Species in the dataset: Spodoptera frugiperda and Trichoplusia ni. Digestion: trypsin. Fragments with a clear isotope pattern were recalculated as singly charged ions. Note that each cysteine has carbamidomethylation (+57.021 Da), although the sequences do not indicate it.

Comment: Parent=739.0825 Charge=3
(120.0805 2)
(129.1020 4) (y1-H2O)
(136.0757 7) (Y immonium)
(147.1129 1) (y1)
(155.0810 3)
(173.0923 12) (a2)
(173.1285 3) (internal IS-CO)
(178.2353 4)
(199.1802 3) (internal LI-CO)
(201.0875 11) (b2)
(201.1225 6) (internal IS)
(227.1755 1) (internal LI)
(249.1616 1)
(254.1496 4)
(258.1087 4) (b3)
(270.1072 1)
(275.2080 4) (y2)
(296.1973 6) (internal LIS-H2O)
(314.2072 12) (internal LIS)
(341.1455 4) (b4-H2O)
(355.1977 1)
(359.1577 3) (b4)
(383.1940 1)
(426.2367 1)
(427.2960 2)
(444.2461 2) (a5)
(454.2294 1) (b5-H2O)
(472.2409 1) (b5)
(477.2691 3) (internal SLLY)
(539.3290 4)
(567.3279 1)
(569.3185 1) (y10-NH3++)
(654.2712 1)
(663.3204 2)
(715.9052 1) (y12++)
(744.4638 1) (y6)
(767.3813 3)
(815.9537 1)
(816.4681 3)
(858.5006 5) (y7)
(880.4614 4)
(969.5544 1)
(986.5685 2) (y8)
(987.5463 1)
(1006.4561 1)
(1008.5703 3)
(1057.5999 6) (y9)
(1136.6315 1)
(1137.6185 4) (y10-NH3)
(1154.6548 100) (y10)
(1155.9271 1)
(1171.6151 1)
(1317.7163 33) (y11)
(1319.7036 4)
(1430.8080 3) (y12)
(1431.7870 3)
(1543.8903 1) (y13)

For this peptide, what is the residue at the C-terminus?
Lysine, K.

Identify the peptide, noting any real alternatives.
AEGTLISLLYPAQNQDLIKK, 99%